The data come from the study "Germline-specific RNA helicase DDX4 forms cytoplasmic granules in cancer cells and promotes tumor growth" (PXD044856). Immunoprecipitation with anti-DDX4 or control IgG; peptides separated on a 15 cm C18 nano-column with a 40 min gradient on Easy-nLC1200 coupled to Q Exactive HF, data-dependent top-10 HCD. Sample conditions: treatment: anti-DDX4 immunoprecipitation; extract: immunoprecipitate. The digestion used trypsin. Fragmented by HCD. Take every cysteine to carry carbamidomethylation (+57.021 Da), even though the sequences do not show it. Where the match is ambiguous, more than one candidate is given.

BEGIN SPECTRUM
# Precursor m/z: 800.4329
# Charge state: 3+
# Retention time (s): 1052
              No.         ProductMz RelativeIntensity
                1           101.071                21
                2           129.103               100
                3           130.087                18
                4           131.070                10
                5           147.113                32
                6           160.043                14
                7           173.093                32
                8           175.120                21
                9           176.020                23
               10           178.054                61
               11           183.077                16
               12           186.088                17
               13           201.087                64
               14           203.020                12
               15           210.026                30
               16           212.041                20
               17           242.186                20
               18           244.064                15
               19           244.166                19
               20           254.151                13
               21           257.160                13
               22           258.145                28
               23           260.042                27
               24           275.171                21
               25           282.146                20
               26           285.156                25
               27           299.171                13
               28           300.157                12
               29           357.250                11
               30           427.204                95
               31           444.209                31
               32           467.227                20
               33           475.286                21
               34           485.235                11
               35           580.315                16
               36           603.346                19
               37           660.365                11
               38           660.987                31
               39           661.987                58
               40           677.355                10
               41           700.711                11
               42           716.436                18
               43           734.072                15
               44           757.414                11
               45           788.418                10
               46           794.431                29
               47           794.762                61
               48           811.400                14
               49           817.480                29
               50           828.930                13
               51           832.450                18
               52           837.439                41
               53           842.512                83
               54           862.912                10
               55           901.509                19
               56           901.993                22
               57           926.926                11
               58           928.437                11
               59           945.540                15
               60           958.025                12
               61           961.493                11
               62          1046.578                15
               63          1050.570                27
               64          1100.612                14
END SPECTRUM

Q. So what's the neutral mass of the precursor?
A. First m/z − 1.00728, then × 3: 2398.277 Da.

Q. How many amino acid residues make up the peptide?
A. The peptide has 22 residues.

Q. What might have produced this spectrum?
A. EAVGQLKPTGKEDTQTLQSLQK
Conf.: secure
Alternative assignments: none close

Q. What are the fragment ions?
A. 101.071 [Imm-Q]; 129.103 [y1-18]; 130.087 [y1-17]; 147.113 [y1]; 173.093 [a2]; 183.077 [b2-18]; 201.087 [b2]; 257.160 [y2-18]; 258.145 [y2-17]; 275.171 [y2]; 282.146 [b3-18]; 285.156 [internal-VGQ]; 299.171 [internal-GQL]; 300.157 [b3]; 467.227 [b5-18]; 475.286 [y4]; 485.235 [b5]; 580.315 [b6-18]; 603.346 [y5]; 677.355 [b13(2+)]; 700.711 [y19(3+)]; 716.436 [y6]; 757.414 [y21(3+)]; 794.431 [prec-18(3+)]; 794.762 [prec-17(3+)]; 817.480 [y7]; 828.930 [y15-17(2+)]; 837.439 [y15(2+)]; 945.540 [y8]; 958.025 [y17(2+)]; 1046.578 [y9]; 1050.570 [y19(2+)]